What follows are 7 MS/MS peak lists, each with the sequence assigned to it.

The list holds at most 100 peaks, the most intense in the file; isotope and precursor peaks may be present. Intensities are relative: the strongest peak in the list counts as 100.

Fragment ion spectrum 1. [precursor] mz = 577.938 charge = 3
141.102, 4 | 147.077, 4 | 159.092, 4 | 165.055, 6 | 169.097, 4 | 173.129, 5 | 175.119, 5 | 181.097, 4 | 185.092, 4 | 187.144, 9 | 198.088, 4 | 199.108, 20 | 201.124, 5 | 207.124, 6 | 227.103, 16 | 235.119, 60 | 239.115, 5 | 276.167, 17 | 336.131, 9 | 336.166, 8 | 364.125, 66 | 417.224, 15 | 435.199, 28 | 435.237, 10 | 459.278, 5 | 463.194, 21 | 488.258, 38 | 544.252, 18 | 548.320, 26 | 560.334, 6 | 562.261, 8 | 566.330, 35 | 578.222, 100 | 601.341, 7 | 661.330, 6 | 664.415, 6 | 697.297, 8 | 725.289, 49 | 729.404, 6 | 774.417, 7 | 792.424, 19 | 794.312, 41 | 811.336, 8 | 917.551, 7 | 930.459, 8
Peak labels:
- y(5), 566.330
- y(7) +PE, 792.424
- b(3) +[Gln->pyro-Glu]-QDH, 364.125
- b(4) +V, 463.194
- b(6) +DF, 725.289
- y(5)-H2O, 548.320
- y(7)-H2O, 774.417
- b(7)-H2O, 794.312
- a(3), 336.131
- a(4), 435.199
- a(6), 697.297
- internal-TV-CO, 173.129
- internal-PE-CO, 199.108
- internal-TV, 201.124
- internal-PH-CO, 207.124
- internal-PE, 227.103
- internal-PH, 235.119
- internal-HT, 239.115
- internal-PHT, 336.166
- internal-PHTV, 435.237
- internal-PEPHT, 562.261
- internal-PEPHTV, 661.330
Possible sequences:
* [Gln->pyro-Glu]-QDHVDFSQPEPHTVL 90%
Mods: cyclisation to pyroglutamate on the N-terminus
Monoisotopic mass: 1730.7900 Da
Matched intensity: 61%
Source protein: Semaphorin-7A (Sema7a, Q9QUR8)
Precursor neutral mass: 1730.792 Da

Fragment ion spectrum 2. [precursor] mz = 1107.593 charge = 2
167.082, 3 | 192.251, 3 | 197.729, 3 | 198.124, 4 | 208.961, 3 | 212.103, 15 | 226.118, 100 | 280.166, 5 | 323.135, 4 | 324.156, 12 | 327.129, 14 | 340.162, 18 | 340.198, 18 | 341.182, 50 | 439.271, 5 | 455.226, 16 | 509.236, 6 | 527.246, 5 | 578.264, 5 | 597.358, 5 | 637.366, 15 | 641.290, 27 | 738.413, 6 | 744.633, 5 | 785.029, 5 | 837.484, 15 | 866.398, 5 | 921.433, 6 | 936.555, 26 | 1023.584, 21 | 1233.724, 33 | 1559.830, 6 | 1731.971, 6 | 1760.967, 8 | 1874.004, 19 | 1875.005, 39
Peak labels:
- y(3) +PQP, 341.182
- y(4) +N, 455.226
- y(18), 1875.005
- b(2) +PN, 212.103
- b(3) +K, 340.198
- b(6) +PTV, 637.366
- b(7) +T, 738.413
- b(8) +V, 837.484
- b(9) +V, 936.555
- b(10) +S, 1023.584
- b(12) +PL, 1233.724
- b(15) +PND, 1559.830
- b(18) +SIN, 1874.004
- y(2)-H2O, 226.118
- y(3)-NH3, 324.156
- y(8)-H2O, 866.398
- internal-PND, 327.129
- internal-NPQ, 340.162
- internal-PNDSI, 527.246
- internal-PTVTVV, 597.358
- internal-PNDSIN, 641.290
Possible sequences:
* PNKPTVTVVSPLPNDSINPQP 99%
Mods: none
Monoisotopic mass: 2213.1692 Da
Matched intensity: 87%
Source protein: Protein EVI2B (Evi2b, Q8VD58)
Precursor neutral mass: 2213.171 Da

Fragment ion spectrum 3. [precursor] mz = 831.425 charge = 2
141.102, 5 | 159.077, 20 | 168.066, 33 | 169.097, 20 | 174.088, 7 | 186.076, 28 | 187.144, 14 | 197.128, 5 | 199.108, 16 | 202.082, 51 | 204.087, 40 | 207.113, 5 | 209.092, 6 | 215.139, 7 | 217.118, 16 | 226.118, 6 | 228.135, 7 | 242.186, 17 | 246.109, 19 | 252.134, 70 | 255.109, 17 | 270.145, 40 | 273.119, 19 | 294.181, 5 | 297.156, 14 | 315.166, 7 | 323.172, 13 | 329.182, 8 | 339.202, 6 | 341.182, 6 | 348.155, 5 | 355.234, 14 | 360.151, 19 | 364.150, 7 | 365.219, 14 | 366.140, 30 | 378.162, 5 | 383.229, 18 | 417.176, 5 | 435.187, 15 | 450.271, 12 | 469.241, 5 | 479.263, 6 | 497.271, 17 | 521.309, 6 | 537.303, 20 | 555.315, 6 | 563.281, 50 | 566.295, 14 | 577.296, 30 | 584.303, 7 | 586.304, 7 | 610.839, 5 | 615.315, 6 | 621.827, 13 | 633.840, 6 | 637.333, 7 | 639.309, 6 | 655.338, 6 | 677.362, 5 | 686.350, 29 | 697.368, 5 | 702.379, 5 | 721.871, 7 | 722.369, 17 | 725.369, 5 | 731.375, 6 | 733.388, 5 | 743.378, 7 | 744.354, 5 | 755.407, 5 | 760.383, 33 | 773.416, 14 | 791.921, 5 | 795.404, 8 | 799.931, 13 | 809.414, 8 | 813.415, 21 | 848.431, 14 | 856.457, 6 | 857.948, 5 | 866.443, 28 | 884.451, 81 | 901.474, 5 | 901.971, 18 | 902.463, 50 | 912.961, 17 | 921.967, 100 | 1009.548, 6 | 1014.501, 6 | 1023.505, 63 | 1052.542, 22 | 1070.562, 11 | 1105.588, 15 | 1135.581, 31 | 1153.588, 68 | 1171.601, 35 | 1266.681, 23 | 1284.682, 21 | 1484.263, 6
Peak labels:
- y(4), 378.162
- y(8), 760.383
- b(5), 555.315
- b(6) +F, 702.379
- b(8) +EA, 902.463
- b(10) +PA, 1070.562
- b(11) +T, 1171.601
- b(11)++, 586.304
- b(12) +I, 1284.682
- b(14)++ +NS, 743.378
- y(2)-H2O, 159.077
- y(3)-H2O, 246.109
- y(4)-H2O, 360.151
- b(2)-H2O, 209.092
- b(4)-H2O, 450.271
- b(5)-H2O, 537.303
- b(7)-H2O, 813.415
- b(8)-H2O, 884.451
- b(10)-H2O, 1052.542
- b(11)-H2O, 1153.588
- b(11)-H2O++, 577.296
- b(12)-H2O, 1266.681
- b(12)-H2O++, 633.840
- a(2), 199.108
- internal-PAT-H2O, 252.134
- internal-NSA-H2O, 255.109
- internal-PAT, 270.145
- internal-NSA, 273.119
- internal-INS-H2O, 297.156
- internal-INS, 315.166
- internal-TIN, 329.182
- internal-APAT, 341.182
- internal-FEA, 348.155
- internal-SFE, 364.150
- internal-PATI, 383.229
- internal-SFEA, 435.187
- internal-PATIN, 497.271
- internal-PATINS, 584.303
Possible sequences:
* EPIKSFEAPATINSAS 85%
Mods: none
Monoisotopic mass: 1660.8308 Da
Matched intensity: 46%
Source protein: Serine-threonine kinase receptor-associated protein (Strap, Q9Z1Z2)
Precursor neutral mass: 1660.835 Da

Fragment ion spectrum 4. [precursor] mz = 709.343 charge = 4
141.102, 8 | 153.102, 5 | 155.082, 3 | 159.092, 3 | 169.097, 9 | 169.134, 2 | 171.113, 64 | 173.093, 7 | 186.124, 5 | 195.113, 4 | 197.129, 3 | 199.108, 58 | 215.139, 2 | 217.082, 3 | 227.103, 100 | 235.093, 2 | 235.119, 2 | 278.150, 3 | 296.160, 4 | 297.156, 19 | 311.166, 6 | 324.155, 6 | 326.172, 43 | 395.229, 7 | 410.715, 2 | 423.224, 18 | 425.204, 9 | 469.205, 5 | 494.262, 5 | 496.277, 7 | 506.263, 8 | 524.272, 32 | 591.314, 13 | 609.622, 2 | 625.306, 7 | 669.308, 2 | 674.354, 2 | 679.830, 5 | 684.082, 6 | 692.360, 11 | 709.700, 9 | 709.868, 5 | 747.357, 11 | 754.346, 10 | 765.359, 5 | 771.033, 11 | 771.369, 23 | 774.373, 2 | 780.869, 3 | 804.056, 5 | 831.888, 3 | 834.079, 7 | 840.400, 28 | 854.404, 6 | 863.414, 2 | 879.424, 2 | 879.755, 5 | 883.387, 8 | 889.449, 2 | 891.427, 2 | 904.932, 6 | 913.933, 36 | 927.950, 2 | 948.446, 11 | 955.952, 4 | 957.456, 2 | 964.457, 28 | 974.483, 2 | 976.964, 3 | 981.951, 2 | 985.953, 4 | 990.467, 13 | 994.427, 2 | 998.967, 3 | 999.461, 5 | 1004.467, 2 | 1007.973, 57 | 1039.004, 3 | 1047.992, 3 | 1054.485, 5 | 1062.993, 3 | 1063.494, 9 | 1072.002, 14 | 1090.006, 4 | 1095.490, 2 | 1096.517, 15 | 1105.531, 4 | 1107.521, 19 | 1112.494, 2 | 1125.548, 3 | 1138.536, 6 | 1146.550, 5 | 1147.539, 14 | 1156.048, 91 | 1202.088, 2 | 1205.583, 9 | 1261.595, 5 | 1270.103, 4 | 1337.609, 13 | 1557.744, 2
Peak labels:
- y(2) +DT, 235.093
- y(4) +PH, 469.205
- y(5) +R, 625.306
- y(6) +E, 754.346
- y(7) +E, 883.387
- y(9) +TQ, 1112.494
- y(11) +PQ, 1337.609
- y(11)++, 669.308
- y(12)++ +R, 747.357
- y(13)++ +W, 840.400
- y(14)++ +F, 913.933
- y(14)+++, 609.622
- y(15)++ +T, 964.457
- y(16)++ +S, 1007.973
- y(17)++ +Q, 1072.002
- y(18)++ +A, 1107.521
- y(19)++ +P, 1156.048
- y(19)+++, 771.033
- y(20)++ +V, 1205.583
- y(20)+++, 804.056
- y(21)++ +E, 1270.103
- y(22)+++ +P, 879.424
- y(23)++++ +P, 684.082
- b(2) +TP, 199.108
- b(3) +P, 296.160
- b(4) +E, 425.204
- b(5) +V, 524.272
- b(7) +PA, 692.360
- b(19)++, 1105.531
- y(2)-H2O, 217.082
- y(8)-NH3, 994.427
- y(13)-NH3++, 831.888
- y(14)-H2O++, 904.932
- y(15)-NH3++, 955.952
- y(16)-H2O++, 998.967
- y(16)-NH3++, 999.461
- y(17)-H2O++, 1062.993
- y(17)-NH3++, 1063.494
- y(19)-NH3++, 1147.539
- y(21)-NH3++, 1261.595
- b(3)-H2O, 278.150
- b(5)-H2O, 506.263
- b(7)-H2O, 674.354
- b(9)-H2O, 889.449
- b(11)-NH3, 1138.536
- b(19)-H2O++, 1096.517
- a(2), 171.113
- a(5), 496.277
- internal-PA-CO, 141.102
- internal-PA, 169.097
- internal-VP-CO, 169.134
- internal-PP, 195.113
- internal-VP, 197.129
- internal-PE, 227.103
- internal-PH, 235.119
- internal-PAQ, 297.156
- internal-PPE, 324.155
- internal-PEV, 326.172
- internal-PPEV, 423.224
- internal-PEVPA, 494.262
- internal-PPEVPA, 591.314
- imm(W), 159.092
- y(19)+++ M+1, 771.369
- y(22)+++ M+1, 879.755
Possible sequences:
* TPPEVPAQSTFWRPQTQEERPHDT 99%
Mods: none
Monoisotopic mass: 2833.3420 Da
Matched intensity: 86%
Source protein: Transmembrane protein C16orf54 homolog (Q8C708)
Precursor neutral mass: 2833.343 Da

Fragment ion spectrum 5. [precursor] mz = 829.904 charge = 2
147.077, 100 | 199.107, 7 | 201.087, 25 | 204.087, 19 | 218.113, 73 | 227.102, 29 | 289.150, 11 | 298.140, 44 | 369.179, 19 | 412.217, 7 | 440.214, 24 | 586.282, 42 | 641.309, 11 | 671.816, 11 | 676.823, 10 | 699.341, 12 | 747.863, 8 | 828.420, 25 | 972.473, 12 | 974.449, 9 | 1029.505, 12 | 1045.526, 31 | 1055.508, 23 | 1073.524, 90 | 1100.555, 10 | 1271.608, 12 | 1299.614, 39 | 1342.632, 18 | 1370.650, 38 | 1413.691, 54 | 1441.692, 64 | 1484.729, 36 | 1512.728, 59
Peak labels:
- y(1) +Q, 147.077
- y(2) +A, 218.113
- y(3) +A, 289.150
- y(6) +PEA, 586.282
- b(9), 972.473
- b(10) +T, 1073.524
- b(12) +PE, 1299.614
- b(13) +A, 1370.650
- b(14) +A, 1441.692
- b(15) +A, 1512.728
- y(2)-NH3, 201.087
- b(10)-H2O, 1055.508
- b(12)-H2O++, 641.309
- b(13)-H2O++, 676.823
- b(15)-H2O++, 747.863
- a(10), 1045.526
- a(14), 1413.691
- a(15), 1484.729
- internal-TP, 199.107
- internal-PE, 227.102
- internal-PEA, 298.140
- internal-PEAA, 369.179
- internal-PEAAA, 440.214
Possible sequences:
* VSNEELRGSTPEAAAQ 90%
Mods: none
Monoisotopic mass: 1657.7907 Da
Matched intensity: 86%
Source protein: Elongation factor 1-gamma (Eef1g, Q9D8N0)
Precursor neutral mass: 1657.793 Da

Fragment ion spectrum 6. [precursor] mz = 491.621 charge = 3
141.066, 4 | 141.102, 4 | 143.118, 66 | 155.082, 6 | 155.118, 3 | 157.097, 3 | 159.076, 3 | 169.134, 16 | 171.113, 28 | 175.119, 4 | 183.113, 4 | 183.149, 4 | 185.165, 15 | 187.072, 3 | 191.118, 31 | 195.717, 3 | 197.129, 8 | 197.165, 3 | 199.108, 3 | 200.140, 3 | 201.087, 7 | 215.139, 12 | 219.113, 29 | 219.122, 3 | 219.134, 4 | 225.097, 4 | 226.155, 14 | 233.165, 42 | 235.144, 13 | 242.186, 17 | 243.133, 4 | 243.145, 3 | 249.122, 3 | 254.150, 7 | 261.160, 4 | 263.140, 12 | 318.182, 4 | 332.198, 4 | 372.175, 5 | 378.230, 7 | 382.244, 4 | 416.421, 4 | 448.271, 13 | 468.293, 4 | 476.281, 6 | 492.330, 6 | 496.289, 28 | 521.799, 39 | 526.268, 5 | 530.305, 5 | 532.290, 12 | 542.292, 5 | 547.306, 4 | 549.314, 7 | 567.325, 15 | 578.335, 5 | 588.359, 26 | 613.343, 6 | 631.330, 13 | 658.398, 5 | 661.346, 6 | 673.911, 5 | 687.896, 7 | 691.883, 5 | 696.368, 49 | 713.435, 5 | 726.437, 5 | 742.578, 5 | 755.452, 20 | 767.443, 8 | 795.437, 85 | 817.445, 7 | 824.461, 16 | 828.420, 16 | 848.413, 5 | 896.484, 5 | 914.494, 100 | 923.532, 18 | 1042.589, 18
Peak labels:
- y(2) +VT, 219.134
- y(5) +KAE, 547.306
- y(6) +N, 661.346
- y(8) +GV, 817.445
- y(9) +P, 914.494
- y(10) +K, 1042.589
- y(10)++, 521.799
- y(11)++ +I, 578.335
- b(2) +VA, 171.113
- b(3) +F, 318.182
- b(7), 713.435
- y(9)-H2O, 896.484
- a(2), 143.118
- internal-PGV, 254.150
- internal-AFI, 332.198
- internal-KPGV, 382.244
- internal-PGVNK, 496.289
- internal-PGVNKA, 567.325
Possible sequences:
* VAFIKPGVNKAEVT 99%
Mods: none
Monoisotopic mass: 1471.8399 Da
Matched intensity: 35%
Source protein: SLAM family member 5 (Cd84, Q18PI6)
Precursor neutral mass: 1471.841 Da

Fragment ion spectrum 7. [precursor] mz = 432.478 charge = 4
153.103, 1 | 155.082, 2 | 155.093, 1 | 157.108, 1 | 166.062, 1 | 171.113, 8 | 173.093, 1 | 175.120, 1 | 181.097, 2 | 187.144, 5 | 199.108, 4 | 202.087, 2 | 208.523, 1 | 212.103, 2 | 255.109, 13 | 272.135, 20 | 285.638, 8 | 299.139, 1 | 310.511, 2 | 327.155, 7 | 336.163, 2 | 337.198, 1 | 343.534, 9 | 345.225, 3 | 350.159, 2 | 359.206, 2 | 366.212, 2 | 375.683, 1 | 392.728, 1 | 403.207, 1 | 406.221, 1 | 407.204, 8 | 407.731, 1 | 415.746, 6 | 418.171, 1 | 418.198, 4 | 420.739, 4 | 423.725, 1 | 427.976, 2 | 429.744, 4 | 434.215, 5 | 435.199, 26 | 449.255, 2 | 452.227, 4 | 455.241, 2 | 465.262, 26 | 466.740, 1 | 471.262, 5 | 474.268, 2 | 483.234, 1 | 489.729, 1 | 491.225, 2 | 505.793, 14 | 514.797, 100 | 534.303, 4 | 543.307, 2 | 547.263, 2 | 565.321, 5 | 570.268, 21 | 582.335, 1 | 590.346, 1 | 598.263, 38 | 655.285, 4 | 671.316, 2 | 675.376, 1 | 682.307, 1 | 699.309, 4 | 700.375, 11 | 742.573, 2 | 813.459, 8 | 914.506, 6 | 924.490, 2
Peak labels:
- y(3) +RAV, 345.225
- y(4) +E, 474.268
- y(6)++ +SR, 359.206
- y(7)++ +I, 415.746
- y(9)++ +PT, 514.797
- y(9)+++, 343.534
- y(10)++ +T, 565.321
- b(2) +DR, 272.135
- b(3) +Y, 435.199
- b(4) +Y, 598.263
- b(5) +T, 699.309
- b(5)++, 350.159
- y(2)-H2O, 171.113
- y(6)-NH3, 700.375
- y(7)-NH3, 813.459
- y(8)-NH3, 914.506
- y(9)-H2O++, 505.793
- b(2)-NH3, 255.109
- b(3)-NH3, 418.171
- a(3), 407.204
- a(4), 570.268
- a(5), 671.316
- parent-H2O++++, 427.976
- internal-TP-H2O, 181.097
- internal-TP, 199.108
- internal-RYY, 483.234
Possible sequences:
* DRYYTPTISRERAV 99%
Mods: none
Monoisotopic mass: 1725.8798 Da
Matched intensity: 71%
Source protein: Proteasome subunit beta type-2 (Psmb2, Q9R1P3)
Precursor neutral mass: 1725.883 Da

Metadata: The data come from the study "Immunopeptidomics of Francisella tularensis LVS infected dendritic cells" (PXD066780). The peptides were measured without protease digestion. For these measurements the instrument was Q Exactive.